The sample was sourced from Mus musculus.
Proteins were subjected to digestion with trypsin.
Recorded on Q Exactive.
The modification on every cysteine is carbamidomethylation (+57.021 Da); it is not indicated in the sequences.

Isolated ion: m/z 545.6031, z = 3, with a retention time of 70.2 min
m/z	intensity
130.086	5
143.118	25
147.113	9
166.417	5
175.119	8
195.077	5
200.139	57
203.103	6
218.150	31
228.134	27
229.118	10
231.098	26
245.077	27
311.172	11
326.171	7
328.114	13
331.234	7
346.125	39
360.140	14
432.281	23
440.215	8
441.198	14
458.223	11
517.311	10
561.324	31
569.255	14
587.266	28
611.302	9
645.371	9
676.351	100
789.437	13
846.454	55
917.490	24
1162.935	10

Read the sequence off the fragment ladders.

The 3+ precursor at m/z 545.6031 corresponds to a neutral mass of 1633.787 Da.

y ions, from the C-terminus, starting at water plus a proton (19.018):
y1 147.113: +128.095 = K
y2 218.150: +71.037 = A
y3 331.234: +113.084 = L/I
y4 432.281: +101.047 = T
y5 561.324: +129.043 = E
y6 676.351: +115.027 = D
y7 789.437: +113.086 = L/I
y8 846.454: +57.017 = G
y9 917.490: +71.036 = A
From the final y ion to the whole peptide (MH+): 717.30 = residues left unassigned

b ladder (N-terminus first), start = proton (1.007):
b2 228.134: +227.127 = tentatively A + R, or L/I + N, or Q + V, order unknown
b4 458.223: +230.089 = tentatively E + T, or M + V, order unknown
b5 587.266: +129.043 = E

Between the cleavages of b 587.266 and y 917.490, by the precursor mass: 131.05 = M

The steps fix (227.127 Da)(230.089 Da)EMAGLDETLAK, where a mass stands for residues that they leave open. Mass does not tell L from I, so L stands for either.

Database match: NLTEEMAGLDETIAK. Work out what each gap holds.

227.127 = NL (calculated 227.127)
230.089 = TE (calculated 230.090)
The whole peptide comes to 1633.787 Da, against 1633.787 measured.

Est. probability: 0.99
Fragment annotation: y1-NH3 at 130.086, y1 at 147.113, a2 at 200.139, internal TE-CO at 203.103, y2 at 218.150, b2 at 228.134, internal LD at 229.118, internal TE at 231.098, internal DE at 245.077, b3-H2O at 311.172, internal DET-H2O at 328.114, y3 at 331.234, internal DET at 346.125, internal TEE at 360.140, y4 at 432.281, b4-H2O at 440.215, b4-NH3 at 441.198, b4 at 458.223, y5 at 561.324, b5-H2O at 569.255, b5 at 587.266, y6 at 676.351, y7 at 789.437, y8 at 846.454, y9 at 917.490